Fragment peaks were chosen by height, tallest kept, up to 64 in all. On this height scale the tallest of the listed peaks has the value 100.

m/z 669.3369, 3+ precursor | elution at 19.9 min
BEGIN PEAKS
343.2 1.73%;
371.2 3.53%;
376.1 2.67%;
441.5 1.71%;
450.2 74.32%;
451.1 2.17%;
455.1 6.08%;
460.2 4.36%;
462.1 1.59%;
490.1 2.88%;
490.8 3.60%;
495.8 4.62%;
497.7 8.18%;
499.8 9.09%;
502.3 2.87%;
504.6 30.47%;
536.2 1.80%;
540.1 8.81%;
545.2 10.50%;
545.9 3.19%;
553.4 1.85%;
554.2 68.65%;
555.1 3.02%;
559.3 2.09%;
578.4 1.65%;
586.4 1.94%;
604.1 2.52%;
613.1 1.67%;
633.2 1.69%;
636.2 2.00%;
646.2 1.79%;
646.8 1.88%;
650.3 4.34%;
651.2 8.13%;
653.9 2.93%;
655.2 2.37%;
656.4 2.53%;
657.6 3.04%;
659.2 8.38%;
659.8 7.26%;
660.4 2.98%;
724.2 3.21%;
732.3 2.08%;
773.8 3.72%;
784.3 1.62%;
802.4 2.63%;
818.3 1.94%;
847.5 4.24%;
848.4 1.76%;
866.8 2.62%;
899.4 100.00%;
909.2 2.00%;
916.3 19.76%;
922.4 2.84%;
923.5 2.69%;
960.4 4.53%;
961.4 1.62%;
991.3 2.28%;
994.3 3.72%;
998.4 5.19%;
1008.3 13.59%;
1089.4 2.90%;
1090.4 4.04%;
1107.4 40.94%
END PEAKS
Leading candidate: QAIHQESDVVPENVDAVR [secure]
Calculated monoisotopic mass: 2004.9865 Da
Precursor error: +1.2 ppm
Share of listed intensity explained: 77%
From protein: Glyceraldehyde-3-phosphate dehydrogenase (gap, Q9HSS7)
Protein positions: 297-314
Organism: Halobacterium salinarum
Assignments: b4 (450.2), b4 iso1 (451.1), b8 2+ (455.1), y4 (460.2), y9 2+ (499.8), b9 2+ (504.6), y10-H2O 2+ (540.1), b10-H2O 2+ (545.2), b10 2+ (554.2), y5 (559.3), y12 2+ (650.3), y6-H2O (655.2), b13 2+ (724.2), b14 2+ (773.8), y7 (802.4), y15 2+ (847.5), b16 2+ (866.8), y8 (899.4), b17 2+ (916.3), y9 (998.4), b9 (1008.3), b10 (1107.4)

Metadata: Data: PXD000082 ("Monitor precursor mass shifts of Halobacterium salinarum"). The study's record names Halobacterium salinarum and Homo sapiens. Cells lysed; gas vesicles removed by flotation and ultracentrifugation (GV-depleted lysate); proteins trypsin-digested, C18 spin-column cleanup; LC-MS/MS on LTQ-Orbitrap XL, SEQUEST search. Sample details: strain: NRC-1; material: gas vesicle-depleted cell lysate; medium: complex Halobacterium medium with trace metals (CM+). Proteins were cut into peptides with trypsin. Fragmentation was carried out by CID. Expect fragment mass errors of up to 0.5 m/z.